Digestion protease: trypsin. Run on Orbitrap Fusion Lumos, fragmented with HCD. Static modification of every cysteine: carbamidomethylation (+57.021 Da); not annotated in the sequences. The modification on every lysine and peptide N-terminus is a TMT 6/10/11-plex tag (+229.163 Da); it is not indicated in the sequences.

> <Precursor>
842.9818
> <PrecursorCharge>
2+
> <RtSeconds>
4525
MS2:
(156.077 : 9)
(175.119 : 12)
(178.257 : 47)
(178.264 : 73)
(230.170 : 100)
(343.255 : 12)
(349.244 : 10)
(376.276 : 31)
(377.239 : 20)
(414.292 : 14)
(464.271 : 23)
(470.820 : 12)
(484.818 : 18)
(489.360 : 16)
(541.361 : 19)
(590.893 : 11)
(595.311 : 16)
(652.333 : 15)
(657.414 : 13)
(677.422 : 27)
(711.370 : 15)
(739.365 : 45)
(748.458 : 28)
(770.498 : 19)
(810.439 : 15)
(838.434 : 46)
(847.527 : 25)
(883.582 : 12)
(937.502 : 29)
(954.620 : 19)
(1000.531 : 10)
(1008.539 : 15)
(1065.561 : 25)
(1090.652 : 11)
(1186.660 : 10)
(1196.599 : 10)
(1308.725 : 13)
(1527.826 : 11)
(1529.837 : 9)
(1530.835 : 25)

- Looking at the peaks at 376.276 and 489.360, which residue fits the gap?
  Spacing 113.084 -> leucine or isoleucine (L/I), residue mass 113.084.

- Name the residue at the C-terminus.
  Lysine [K].

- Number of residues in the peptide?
  12 residues.

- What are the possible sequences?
  1) FSMGSVVAGMLK, 99%

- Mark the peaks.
  230.170 [intact tag]; 349.244 [a1]; 376.276 [y1]; 377.239 [b1]; 464.271 [b2]; 489.360 [y2]; 595.311 [b3]; 652.333 [b4]; 677.422 [y4]; 711.370 [a5]; 739.365 [b5]; 748.458 [y5]; 810.439 [a6]; 838.434 [b6]; 847.527 [y6]; 937.502 [b7]; 1008.539 [b8]; 1065.561 [b9]; 1090.652 [y9]; 1196.599 [b10]; 1308.725 [y11]